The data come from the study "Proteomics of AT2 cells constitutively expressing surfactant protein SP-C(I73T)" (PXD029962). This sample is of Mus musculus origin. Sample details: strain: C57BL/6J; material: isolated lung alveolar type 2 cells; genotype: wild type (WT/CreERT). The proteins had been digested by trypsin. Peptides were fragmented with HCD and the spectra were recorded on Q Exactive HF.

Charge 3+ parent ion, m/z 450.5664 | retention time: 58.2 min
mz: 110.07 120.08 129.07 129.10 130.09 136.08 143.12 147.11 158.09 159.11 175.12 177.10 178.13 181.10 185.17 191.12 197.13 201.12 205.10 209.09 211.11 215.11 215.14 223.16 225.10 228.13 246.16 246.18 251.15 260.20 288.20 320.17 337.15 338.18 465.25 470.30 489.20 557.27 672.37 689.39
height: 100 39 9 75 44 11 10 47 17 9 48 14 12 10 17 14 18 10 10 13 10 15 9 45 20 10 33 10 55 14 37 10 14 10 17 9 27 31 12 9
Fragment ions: [(175.12, "y1"), (246.16, "y2"), (181.10, "y3 2+"), (557.27, "b5"), (158.09, "y1-NH3"), (129.10, "a2"), (120.08, "imm. F")]
Candidates:
1. GVREDIATFDAR (prob. 0.90)
Chemical formula: C57H92N18O20
Calculated mass: 1348.6735 Da
Precursor error: +2.8 ppm
Intensity explained: 27%
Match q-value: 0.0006
From protein: Cytoplasmic dynein 2 heavy chain 1 (Dync2h1, Q45VK7)
Position in protein: 3041-3052
Protein's organism: Mus musculus